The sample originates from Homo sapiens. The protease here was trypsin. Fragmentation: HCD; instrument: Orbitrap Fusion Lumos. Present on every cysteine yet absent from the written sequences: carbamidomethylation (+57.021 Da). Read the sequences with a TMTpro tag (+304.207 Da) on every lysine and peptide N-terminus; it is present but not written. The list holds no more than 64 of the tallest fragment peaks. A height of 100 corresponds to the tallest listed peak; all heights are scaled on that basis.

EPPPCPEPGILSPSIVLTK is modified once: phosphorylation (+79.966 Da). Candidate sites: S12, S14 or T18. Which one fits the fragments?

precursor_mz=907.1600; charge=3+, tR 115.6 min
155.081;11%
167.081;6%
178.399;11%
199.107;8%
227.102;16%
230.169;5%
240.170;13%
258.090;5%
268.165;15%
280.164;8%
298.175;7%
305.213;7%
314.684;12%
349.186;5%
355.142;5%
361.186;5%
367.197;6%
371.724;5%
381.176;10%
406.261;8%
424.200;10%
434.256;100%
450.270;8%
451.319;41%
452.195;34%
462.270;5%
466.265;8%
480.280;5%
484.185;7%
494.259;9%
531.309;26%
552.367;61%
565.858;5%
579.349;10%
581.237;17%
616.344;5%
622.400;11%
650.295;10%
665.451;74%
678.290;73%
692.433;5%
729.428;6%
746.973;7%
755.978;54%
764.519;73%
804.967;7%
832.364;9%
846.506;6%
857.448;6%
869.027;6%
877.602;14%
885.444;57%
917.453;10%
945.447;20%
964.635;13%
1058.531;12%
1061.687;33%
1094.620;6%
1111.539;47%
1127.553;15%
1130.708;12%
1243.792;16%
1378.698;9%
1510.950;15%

Ion evidence (y6 at 964.635 and y7 at 1061.687) fits S12, not S14. Putting the modification on S12 matches y2 at 552.367, y3 at 665.451 and y4 at 764.519; putting it on T18 does not. The site of modification is S12; the peptide is EPPPCPEPGILS(+79.97)PSIVLTK.

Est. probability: 0.99
Peak assignments:
internal PG: 155.081
internal PE-CO: 199.107
internal PE: 227.102
internal PC: 258.090
internal PGI: 268.165
internal PSI-H2O: 280.164
internal PSI: 298.175
whole tag: 305.213
internal PPC: 355.142
internal PEPG: 381.176
a1: 406.261
b1: 434.256
y1: 451.319
internal PPPC: 452.195
internal PCPE: 484.185
internal PEPGI: 494.259
b2: 531.309
y2: 552.367
y8-H3PO4²⁺: 565.858
internal PPCPE: 581.237
y9-H3PO4²⁺: 622.400
y3: 665.451
internal PPPCPE: 678.290
y12-H3PO4²⁺: 755.978
y4: 764.519
y12²⁺: 804.967
a5: 857.448
y14-H3PO4²⁺: 869.027
y5: 877.602
b5: 885.444
y6: 964.635
y7: 1061.687
y18-H3PO4²⁺: 1094.620
b7: 1111.539
y8-H3PO4: 1130.708
y9-H3PO4: 1243.792
b10: 1378.698
y12-H3PO4: 1510.950